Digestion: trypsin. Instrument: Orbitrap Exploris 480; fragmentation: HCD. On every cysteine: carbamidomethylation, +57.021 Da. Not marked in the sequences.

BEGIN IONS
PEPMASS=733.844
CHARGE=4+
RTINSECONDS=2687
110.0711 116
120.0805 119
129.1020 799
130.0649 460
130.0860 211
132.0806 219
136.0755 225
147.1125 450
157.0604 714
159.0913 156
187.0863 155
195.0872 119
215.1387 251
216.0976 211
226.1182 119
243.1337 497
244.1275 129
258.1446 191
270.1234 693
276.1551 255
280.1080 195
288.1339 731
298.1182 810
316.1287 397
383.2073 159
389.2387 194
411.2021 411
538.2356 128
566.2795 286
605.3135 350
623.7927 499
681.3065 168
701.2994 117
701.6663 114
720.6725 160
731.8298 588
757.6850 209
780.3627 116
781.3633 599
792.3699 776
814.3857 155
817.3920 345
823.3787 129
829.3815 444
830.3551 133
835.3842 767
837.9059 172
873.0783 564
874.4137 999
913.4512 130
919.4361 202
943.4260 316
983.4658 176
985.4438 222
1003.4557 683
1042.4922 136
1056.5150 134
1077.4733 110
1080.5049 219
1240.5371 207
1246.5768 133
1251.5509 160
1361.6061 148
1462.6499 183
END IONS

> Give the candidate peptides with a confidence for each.
EWLESQGHQYIVTDDKEGPDSELEK
How sure: 0.99

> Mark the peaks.
- y1, 147.1125
- y2, 276.1551
- y3, 389.2387
- y5, 605.3135
- y7, 817.3920
- y8, 874.4137
- y9, 1003.4557
- y10^2, 566.2795
- y11, 1246.5768
- y11^2, 623.7927
- y12, 1361.6061
- y12^2, 681.3065
- y13, 1462.6499
- y13^2, 731.8298
- y14^2, 781.3633
- y15^2, 837.9059
- y16^2, 919.4361
- y17^2, 983.4658
- y18^3, 701.6663
- y19^2, 1080.5049
- y19^3, 720.6725
- y21^3, 792.3699
- y22^3, 835.3842
- y23^3, 873.0783
- b2, 316.1287
- y1-H2O, 129.1020
- y1-NH3, 130.0860
- y2-H2O, 258.1446
- y9-H2O, 985.4438
- b2-H2O, 298.1182
- b3-H2O, 411.2021
- b9-H2O, 1077.4733
- b10-H2O, 1240.5371
- a2, 288.1339
- int. GH, 195.0872
- int. LE-CO, 215.1387
- int. SQ, 216.0976
- int. LE, 243.1337
- int. DK, 244.1275
- immonium H, 110.0711
- immonium Y, 136.0755
- immonium W, 159.0913